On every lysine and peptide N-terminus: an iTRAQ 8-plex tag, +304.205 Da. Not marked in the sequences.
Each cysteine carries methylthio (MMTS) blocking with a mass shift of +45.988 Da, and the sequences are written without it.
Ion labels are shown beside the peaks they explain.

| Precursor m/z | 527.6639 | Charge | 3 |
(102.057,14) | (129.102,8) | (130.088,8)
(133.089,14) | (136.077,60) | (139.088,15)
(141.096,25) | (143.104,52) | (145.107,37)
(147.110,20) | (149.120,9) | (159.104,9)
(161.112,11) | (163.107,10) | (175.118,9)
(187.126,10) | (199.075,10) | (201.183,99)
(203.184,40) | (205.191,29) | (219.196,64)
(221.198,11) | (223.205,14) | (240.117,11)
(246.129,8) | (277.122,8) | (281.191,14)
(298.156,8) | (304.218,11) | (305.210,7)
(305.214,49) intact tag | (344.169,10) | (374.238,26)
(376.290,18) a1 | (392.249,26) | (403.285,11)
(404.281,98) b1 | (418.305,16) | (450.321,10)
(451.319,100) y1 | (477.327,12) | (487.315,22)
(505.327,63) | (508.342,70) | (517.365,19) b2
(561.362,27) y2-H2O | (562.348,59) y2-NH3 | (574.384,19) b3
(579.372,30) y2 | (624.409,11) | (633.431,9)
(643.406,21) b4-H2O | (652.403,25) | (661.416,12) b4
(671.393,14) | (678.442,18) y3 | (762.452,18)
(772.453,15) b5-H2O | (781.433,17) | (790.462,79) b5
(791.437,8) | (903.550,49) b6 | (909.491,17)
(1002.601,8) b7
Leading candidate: VIGSELVQK
Estimated confidence: near certain
Runners-up: -
Modified residues: only the fixed ones; Calculated mass: 1579.9759 Da; Intensity explained: 38%; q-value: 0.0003; Organism: Homo sapiens; Residues whose order the peaks leave open: none

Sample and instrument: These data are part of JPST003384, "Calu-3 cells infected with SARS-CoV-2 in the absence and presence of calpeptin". Organism of origin: Homo sapiens. Conditions of this sample: strain: Calu-3; material: cells. Protease used: trypsin. Note that the instrument was TripleTOF 5600.